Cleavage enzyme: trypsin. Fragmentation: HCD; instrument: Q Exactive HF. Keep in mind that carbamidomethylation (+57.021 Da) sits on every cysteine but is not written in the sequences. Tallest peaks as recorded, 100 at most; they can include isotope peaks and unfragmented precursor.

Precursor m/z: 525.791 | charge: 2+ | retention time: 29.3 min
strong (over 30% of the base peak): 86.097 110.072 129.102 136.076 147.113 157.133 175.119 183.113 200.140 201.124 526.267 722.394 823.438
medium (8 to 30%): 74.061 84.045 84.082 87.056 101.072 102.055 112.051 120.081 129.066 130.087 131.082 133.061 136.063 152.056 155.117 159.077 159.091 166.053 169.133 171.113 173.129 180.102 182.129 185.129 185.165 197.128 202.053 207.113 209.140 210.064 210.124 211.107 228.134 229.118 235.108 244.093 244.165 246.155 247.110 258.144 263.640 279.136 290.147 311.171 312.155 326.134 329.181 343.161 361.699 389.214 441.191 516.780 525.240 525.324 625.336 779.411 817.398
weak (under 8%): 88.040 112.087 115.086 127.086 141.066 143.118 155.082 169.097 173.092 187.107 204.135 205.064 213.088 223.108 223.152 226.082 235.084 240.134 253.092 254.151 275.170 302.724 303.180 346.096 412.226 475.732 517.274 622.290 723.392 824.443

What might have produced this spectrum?
1. QVTPVHVDR - very high

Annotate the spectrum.
  74.061 immonium T
  84.045 immonium Q-NH3
  88.040 immonium D
  101.072 a1+
  110.072 immonium H
  112.087 immonium R-NH3
  175.119 y1+
  200.140 a2+
  210.124 b2-H2O+
  211.107 b2-NH3+
  228.134 b2+
  263.640 y4++
  290.147 y2+
  311.171 b3-H2O+
  312.155 b3-NH3+
  329.181 b3+
  361.699 y6++
  389.214 y3+
  412.226 y7++
  516.780 precursor-H2O++
  517.274 precursor-NH3++
  625.336 y5+
  722.394 y6+
  723.392 y6+ M+1
  823.438 y7+
  824.443 y7+ M+1

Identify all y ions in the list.
y1, y2, y3, y4, y5, y6 and y7.

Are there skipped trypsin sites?
Count: 0.